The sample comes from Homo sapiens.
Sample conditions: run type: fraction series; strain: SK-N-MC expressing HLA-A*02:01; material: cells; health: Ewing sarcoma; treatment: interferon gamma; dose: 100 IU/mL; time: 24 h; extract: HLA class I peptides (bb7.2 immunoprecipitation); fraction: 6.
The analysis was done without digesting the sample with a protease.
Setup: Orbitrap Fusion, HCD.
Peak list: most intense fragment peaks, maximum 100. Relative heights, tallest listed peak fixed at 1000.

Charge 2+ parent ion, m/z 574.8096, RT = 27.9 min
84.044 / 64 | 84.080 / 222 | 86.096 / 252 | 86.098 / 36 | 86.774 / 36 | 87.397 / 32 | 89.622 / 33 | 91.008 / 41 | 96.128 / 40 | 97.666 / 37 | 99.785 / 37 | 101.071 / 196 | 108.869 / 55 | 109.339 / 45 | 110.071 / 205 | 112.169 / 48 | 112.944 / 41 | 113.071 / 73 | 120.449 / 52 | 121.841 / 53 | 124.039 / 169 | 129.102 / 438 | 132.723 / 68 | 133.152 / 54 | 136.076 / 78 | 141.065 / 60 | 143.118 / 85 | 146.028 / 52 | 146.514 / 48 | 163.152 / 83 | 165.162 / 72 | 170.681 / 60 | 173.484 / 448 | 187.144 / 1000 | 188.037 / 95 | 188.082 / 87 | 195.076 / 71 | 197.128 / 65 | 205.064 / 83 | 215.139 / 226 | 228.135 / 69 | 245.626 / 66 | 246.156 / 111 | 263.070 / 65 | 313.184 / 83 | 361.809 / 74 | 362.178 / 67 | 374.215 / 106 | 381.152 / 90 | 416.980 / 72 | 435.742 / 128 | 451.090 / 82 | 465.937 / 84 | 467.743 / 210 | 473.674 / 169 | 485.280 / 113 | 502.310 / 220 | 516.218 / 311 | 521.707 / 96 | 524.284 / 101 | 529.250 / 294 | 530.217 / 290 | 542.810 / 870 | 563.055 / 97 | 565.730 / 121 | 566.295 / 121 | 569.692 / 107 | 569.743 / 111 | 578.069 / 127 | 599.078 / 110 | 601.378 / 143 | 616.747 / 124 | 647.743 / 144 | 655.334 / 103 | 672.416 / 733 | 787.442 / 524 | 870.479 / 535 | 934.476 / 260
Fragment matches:
y2 +RA 246.16
y3 +Q 374.22
y4 +K 502.31
y6 +GL 672.42
y7 +D 787.44
y8 +M[+15.9949] 934.48
y8++ 467.74
y9++ +L 524.28
b2 +TL 215.14
b3 +M[+15.9949] 362.18
y4-NH3 485.28
y8-CH4SO 870.48
y8-CH4SO++ 435.74
b2-H2O 197.13
b5-H2O 516.22
a2 187.14
prec-CH4SO++ 542.81
prec-NH3++ 566.30
Q-NH3 immonium 84.04
K-NH3 immonium 84.08
L/I immonium 86.10
Q immonium 101.07
First choice: TLM[+15.9949]DGLKQRA
Estimated probability: 99%
Next best: none
Modifications: oxidation on M3
Chemical formula: C47H85N15O16S
Monoisotopic mass: 1147.6019 Da
Bond coverage: 7 of 9
Protein: Transitional endoplasmic reticulum ATPase (VCP, P55072)
Taxon: Homo sapiens
Residues whose order the peaks leave open: G5-L6, R9-A10